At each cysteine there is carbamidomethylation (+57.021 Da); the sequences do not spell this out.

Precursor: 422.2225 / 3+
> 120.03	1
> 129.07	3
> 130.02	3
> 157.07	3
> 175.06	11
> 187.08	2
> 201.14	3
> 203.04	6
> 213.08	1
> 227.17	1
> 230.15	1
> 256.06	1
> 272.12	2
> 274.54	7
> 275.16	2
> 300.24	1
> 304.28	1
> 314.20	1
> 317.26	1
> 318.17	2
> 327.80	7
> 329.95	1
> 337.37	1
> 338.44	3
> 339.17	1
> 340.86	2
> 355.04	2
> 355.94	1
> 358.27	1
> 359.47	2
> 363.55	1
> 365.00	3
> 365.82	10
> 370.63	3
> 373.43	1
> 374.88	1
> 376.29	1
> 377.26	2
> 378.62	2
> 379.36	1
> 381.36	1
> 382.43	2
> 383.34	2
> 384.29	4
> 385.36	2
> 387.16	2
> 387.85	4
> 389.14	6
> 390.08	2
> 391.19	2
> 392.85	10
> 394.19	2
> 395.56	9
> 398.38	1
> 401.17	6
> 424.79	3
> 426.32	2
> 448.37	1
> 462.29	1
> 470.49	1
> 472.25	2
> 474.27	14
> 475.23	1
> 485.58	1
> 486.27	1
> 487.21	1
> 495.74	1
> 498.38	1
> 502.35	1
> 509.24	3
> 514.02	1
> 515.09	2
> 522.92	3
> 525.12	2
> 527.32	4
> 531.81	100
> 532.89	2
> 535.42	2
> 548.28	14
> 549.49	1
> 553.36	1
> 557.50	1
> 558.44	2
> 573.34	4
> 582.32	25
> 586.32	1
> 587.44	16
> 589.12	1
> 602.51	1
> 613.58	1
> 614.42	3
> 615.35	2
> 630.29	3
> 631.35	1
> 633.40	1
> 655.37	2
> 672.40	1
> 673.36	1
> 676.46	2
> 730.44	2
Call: TTDVATKFPER, 99%
Modified residues: none; Formula: C55H89N15O19; Order not fixed by the main ion series: A5-K7, P9-E10
Assignments:
175.06: y1
401.17: y3
548.28: y4
424.79: y7^2
474.27: y8^2
531.81: y9^2
582.32: y10^2
203.04: b2
318.17: b3
157.07: y1-H2O

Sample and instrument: The peptides result from digestion with trypsin. Fragment m/z values are accurate only to about 0.5.